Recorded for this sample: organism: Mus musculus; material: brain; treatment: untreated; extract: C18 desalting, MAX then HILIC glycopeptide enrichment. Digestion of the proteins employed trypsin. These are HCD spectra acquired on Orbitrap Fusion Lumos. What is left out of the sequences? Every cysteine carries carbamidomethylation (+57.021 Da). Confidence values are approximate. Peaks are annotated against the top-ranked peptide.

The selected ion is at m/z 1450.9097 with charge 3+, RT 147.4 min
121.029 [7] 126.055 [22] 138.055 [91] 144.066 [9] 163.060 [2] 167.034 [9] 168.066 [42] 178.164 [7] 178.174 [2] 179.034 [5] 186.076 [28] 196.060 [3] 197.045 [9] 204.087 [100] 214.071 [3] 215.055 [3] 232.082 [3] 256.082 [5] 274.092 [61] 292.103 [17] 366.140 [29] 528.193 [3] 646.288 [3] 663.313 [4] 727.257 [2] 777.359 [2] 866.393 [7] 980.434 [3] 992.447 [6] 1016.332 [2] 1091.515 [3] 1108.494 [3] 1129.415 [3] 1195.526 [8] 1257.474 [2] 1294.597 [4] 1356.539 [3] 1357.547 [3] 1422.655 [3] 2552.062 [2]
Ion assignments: no assignments
Candidates: no confident match
Observed mass: 4349.707 Da